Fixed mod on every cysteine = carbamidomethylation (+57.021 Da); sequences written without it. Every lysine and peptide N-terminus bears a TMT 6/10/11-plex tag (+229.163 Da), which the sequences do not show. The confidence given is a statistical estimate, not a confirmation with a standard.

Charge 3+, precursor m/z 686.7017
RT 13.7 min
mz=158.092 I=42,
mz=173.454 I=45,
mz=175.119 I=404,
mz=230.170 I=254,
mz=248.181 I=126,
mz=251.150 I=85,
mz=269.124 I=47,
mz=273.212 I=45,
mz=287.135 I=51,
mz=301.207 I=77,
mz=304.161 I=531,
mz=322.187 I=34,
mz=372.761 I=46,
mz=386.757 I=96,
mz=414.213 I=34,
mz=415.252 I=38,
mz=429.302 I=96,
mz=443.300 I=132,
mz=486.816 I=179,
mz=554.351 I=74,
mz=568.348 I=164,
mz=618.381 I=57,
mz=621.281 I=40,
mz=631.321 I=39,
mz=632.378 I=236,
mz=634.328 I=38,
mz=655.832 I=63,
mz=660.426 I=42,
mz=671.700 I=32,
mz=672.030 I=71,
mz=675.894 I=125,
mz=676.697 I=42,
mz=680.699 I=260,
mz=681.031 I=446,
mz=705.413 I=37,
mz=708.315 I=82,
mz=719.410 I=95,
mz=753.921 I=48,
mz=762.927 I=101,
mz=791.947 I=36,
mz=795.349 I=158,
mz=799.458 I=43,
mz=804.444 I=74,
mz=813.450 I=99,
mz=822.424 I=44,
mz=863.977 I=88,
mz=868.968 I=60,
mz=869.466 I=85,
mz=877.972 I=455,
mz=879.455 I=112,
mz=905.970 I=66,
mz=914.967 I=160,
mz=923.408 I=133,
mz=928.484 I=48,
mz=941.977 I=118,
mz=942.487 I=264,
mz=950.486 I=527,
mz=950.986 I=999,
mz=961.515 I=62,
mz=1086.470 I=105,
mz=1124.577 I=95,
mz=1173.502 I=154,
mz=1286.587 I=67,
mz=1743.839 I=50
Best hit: ANKISYQSSSTEER
Confidence: 99%
Mods: only the fixed ones
Chemical formula: C81[13C]8H146N22[15N]2O31
Monoisotopic mass: 2057.0795 Da
Precursor error: +1.8 ppm
Intensity explained: 61%
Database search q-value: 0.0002
Source protein: Semenogelin-1 (SEMG1, P04279)
Taxon: Homo sapiens
Precursor neutral mass: 2057.083 Da
Stretches of unproven order: none
Peaks accounted for:
175.119 → y(1)+
304.161 → y(2)+
621.281 → y(5)+
708.315 → y(6)+
795.349 → y(7)+
923.408 → y(8)+
1086.470 → y(9)+
1173.502 → y(10)+
1286.587 → y(11)+
822.424 → y(12)++
879.455 → y(13)++
301.207 → b(1)+
415.252 → b(2)+
386.757 → b(3)++
443.300 → b(4)++
486.816 → b(5)++
568.348 → b(6)++
632.378 → b(7)++
675.894 → b(8)++
719.410 → b(9)++
762.927 → b(10)++
813.450 → b(11)++
877.972 → b(12)++
942.487 → b(13)++
158.092 → y(1)-NH3+
287.135 → y(2)-NH3+
753.921 → b(10)-H2O++
804.444 → b(11)-H2O++
868.968 → b(12)-H2O++
273.212 → a(1)+
680.699 → parent-H2O+++
681.031 → parent-NH3+++
230.170 → intact tag
869.466 → b(12)-H2O++ iso1

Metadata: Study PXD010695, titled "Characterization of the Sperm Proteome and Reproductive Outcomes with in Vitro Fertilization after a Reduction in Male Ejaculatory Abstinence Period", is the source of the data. Species: Homo sapiens. The peptides result from digestion with trypsin. The fragmentation method was HCD, and the measurements were made on Orbitrap Fusion.